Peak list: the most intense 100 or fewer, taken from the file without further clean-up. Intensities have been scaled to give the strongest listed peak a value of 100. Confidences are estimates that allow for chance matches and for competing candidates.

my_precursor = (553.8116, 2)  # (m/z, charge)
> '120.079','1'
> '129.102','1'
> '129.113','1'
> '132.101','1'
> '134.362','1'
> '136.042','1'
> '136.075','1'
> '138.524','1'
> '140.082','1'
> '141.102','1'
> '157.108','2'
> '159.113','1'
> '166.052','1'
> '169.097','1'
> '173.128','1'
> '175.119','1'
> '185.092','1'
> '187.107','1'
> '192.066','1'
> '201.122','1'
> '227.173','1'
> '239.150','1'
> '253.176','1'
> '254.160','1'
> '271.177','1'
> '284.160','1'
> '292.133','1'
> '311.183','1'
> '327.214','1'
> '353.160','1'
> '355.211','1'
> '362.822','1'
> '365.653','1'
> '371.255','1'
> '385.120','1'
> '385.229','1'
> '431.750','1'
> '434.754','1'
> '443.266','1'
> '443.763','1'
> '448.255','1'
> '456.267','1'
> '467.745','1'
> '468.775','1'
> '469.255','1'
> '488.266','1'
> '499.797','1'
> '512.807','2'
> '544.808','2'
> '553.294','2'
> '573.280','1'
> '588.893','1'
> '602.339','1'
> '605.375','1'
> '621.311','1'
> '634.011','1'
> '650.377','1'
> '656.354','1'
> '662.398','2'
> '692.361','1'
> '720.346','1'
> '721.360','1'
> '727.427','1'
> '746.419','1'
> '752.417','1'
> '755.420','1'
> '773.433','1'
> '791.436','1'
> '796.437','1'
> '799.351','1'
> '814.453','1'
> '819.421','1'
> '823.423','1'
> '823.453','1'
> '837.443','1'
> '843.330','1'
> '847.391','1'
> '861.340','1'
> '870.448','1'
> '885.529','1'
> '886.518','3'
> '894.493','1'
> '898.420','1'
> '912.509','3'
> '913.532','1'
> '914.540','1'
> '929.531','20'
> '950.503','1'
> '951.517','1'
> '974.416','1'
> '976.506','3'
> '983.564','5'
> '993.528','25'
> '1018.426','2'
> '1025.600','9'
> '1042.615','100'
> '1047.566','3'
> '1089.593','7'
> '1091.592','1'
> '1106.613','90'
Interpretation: RPTM[Oxidation]AFVRL
Probability correct: 0.90
PTMs: oxidation on M4; Molecular formula: C49H83N15O12S; Cleavages seen: 8 of 8; Source protein: Anion exchange protein 2 (SLC4A2, P04920); Protein positions: 529-537; Organism: Homo sapiens; Precursor neutral mass: 1105.609 Da; Order taken from the database: none
Assigned peaks: 1106.61 = precursor, 886.52 = y8-CH4SO, 544.81 = precursor-H2O++, 819.42 = b7, 950.50 = y8, 271.18 = y2-NH3, 488.27 = b8++, 720.35 = b6, 656.35 = b6-CH4SO, 120.08 = Imm-F, 755.42 = b7-CH4SO, 132.10 = y1, 573.28 = b5, 254.16 = b2, 327.21 = a3, 355.21 = b3, 752.42 = y6, 129.11 = a1, 605.38 = y5

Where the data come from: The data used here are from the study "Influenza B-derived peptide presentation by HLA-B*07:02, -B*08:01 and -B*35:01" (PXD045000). The specimen is from Homo sapiens. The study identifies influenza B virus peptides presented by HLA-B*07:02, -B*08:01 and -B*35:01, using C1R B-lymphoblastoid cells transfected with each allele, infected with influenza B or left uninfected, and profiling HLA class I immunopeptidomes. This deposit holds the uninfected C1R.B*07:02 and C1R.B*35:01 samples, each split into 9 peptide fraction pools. Conditions of this sample: strain: C1R.B*07:02; material: B-lymphoblastoid cells; genotype: transfected with HLA-B*07:02; treatment: uninfected; extract: HLA class I peptides immunopurified with W6/32 antibody; fraction: pool 4. The peptides went into the measurement without being digested by a protease. Instrument of acquisition: Q Exactive.